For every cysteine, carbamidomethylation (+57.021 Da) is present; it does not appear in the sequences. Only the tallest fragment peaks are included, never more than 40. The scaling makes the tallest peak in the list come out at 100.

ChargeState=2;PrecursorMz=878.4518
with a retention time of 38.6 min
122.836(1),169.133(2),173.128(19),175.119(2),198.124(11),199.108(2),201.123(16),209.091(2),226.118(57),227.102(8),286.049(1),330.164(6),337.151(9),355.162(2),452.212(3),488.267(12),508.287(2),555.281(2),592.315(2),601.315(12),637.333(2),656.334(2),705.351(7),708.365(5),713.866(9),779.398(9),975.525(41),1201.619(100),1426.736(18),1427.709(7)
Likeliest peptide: TVEPQPEPVAAEVAYR, very strong
Modified residues: none
Calculated monoisotopic mass: 1754.8839 Da
Precursor mass error: +2.9 ppm
Share of listed intensity explained: 97%
Protein: Condensation domain-containing protein involved in non-ribosomal peptide synthesis (RAM_31960, A0A9R0UBM4)
Position in protein: 451-466
Neutral mass: 1754.889 Da
Residues whose order the peaks leave open: T1-V2, P4-Q5, P6-E7, P8-V9, V13-Y15
Assigned peaks: 173.128 is a2 | 175.119 is y1 | 198.124 is int PQ-CO | 199.108 is int EP-CO | 201.123 is b2 | 209.091 is int EP-H2O | 226.118 is int PQ | 227.102 is int EP | 330.164 is b3 | 337.151 is int EPQ-H2O | 355.162 is int EPQ | 452.212 is int EPQP | 488.267 is y9^2+ | 508.287 is y4 | 555.281 is b5 | 592.315 is y11-H2O^2+ | 601.315 is y11^2+ | 637.333 is y5 | 656.334 is y12-H2O^2+ | 705.351 is y13-NH3^2+ | 708.365 is y6 | 713.866 is y13^2+ | 779.398 is y7 | 975.525 is y9 | 1201.619 is y11 | 1426.736 is y13

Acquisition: Species of origin: Amycolatopsis mediterranei S699. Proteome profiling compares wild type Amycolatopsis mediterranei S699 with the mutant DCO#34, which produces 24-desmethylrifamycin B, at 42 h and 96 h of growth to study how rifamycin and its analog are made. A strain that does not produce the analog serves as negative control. Experimental condition: material: cells. The digestion used trypsin. Tandem mass spectra were obtained on Q Exactive.